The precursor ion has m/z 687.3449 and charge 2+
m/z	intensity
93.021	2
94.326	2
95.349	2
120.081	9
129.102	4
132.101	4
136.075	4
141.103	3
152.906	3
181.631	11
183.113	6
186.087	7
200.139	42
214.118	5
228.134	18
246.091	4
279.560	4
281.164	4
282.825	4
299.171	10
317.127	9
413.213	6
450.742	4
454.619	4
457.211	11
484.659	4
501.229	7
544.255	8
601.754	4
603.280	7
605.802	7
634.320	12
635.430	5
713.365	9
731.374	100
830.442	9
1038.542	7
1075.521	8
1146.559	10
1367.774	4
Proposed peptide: NIANMVPPFDQK [near certain, 99%]
Formula: C61H96N16O18S; Theoretical neutral mass: 1372.6809 Da; Intensity explained: 73%; Bond coverage: 6 of 11; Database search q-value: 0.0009; Measured neutral mass: 1372.675 Da
Ions assigned:
immonium F 120.081
y1-H2O+ 129.102
internal-AN 186.087
a2+ 200.139
b2+ 228.134
internal-NM 246.091
b3-H2O+ 281.164
b3+ 299.171
internal-ANM 317.127
b4+ 413.213
internal-PPFD 457.211
b5+ 544.255
y5+ 634.320
y6-H2O+ 713.365
y6+ 731.374
y7+ 830.442
y9+ 1075.521
y10+ 1146.559

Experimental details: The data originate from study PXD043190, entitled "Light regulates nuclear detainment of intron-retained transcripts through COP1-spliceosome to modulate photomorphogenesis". The sample was sourced from Arabidopsis thaliana. The study asks how light and the E3 ligase COP1 control intron retention and nuclear detainment of intron-retained transcripts through the spliceosome during Arabidopsis seedling photomorphogenesis. For this proteomics part, tagged dominant cop1-6 suppressor proteins (DCS1–DCS6) were immunoprecipitated from overexpression lines, and co-purified proteins were identified to define the DCS interactomes and their links to the spliceosome. Sample details: genotype: DCS1 overexpression (YFP tag); treatment: immunoprecipitation bait DCS1 (YFP tag). Enzyme: trypsin. Mass spectrometer: Orbitrap Fusion. Fragmentation method: HCD.